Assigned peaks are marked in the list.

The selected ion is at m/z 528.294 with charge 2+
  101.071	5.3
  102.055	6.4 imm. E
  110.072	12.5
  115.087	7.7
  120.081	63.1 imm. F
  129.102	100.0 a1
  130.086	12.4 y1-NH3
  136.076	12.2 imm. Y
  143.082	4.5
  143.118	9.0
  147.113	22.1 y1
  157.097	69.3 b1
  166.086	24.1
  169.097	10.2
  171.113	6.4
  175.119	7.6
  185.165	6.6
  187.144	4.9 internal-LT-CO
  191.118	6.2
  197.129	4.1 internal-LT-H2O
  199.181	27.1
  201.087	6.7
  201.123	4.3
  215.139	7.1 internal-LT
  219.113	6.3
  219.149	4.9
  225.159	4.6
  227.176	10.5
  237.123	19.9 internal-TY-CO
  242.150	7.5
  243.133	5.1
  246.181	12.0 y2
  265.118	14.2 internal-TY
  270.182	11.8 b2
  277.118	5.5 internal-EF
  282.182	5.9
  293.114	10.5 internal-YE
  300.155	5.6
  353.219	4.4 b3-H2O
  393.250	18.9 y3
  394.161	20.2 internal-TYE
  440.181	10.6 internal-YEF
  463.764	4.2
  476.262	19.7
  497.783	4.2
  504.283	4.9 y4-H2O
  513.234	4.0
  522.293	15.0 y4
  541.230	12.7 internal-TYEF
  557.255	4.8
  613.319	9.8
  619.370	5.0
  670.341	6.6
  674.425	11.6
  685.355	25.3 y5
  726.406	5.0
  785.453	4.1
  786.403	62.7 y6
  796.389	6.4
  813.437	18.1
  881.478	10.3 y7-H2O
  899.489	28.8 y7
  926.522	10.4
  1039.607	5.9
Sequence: [Carbamyl]-LLTYEFVK
Conf.: 99%
Molecular formula: C51H78N10O14
Calculated monoisotopic mass: 1054.5699 Da
Matched intensity: 66%
Cleavages seen: 7 of 7
Source protein: Melanoma-associated antigen D1 (MAGED1, Q9Y5V3)
Position in protein: 606-613
Organism: Homo sapiens
Residues whose order the peaks leave open: none

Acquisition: The specimen is from Homo sapiens. The sample: material: cell line; strain: SNU119. Proteins were digested with trypsin. The method of fragmentation was HCD.